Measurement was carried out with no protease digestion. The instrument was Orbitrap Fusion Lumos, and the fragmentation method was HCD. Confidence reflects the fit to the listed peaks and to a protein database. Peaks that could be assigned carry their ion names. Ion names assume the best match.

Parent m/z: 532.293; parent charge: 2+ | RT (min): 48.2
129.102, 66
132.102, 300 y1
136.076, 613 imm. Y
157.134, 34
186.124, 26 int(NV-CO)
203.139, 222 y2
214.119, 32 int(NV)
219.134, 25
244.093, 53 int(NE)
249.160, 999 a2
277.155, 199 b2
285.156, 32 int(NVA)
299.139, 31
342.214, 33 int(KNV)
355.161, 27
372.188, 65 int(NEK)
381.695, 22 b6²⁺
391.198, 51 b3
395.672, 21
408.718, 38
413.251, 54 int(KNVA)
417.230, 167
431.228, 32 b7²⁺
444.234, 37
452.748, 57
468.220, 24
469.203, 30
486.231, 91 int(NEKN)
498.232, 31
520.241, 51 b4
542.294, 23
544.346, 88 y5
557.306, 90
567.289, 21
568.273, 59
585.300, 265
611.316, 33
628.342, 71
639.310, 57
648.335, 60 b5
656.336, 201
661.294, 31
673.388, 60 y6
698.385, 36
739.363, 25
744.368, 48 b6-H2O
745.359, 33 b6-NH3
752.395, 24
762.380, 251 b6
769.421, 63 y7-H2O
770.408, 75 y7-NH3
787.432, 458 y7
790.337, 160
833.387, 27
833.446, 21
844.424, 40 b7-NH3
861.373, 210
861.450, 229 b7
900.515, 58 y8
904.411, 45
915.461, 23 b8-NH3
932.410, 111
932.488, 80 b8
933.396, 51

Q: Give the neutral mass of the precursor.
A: 1062.571 Da [(m/z − 1.00728) × 2].

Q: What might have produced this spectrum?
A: YINEKNVAL [very high]
Likely interfering peptide: RPEDYEAAL [z=2] - b4 498.232, b5 661.294, b6 790.337, b7 861.373, b8 932.410